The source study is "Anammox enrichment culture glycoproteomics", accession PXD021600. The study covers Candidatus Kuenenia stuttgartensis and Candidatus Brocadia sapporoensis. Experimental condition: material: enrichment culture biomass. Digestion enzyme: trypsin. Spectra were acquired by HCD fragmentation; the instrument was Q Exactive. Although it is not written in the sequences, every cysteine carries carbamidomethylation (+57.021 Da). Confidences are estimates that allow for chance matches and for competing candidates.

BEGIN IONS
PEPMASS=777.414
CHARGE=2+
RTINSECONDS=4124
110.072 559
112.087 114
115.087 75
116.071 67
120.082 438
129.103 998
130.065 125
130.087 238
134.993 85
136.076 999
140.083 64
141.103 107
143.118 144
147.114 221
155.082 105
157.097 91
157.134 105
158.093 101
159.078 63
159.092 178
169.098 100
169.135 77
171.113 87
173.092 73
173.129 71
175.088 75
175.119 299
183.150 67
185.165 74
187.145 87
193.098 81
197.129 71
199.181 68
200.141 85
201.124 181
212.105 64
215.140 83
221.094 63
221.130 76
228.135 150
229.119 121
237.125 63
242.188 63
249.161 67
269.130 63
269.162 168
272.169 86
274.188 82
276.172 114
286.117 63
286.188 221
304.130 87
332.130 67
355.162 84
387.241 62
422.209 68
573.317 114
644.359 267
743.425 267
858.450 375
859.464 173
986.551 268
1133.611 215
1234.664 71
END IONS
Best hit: VGYTFKDVAWTPR(+14.02)
Confidence: 40%
Other candidates: something else - 60%
Fragment ions:
120.08	imm. F
129.10	a2+
136.08	imm. Y
143.12	int(VA-CO)
157.10	b2+
159.09	imm. W
171.11	int(VA)
193.10	int(GY-CO)
221.09	int(GY)
269.16	y2-NH3+
276.17	int(FK)
286.19	y2+
387.24	y3+
573.32	y4+
644.36	y5+
743.43	y6+
858.45	y7+
986.55	y8+
1133.61	y9+
1234.66	y10+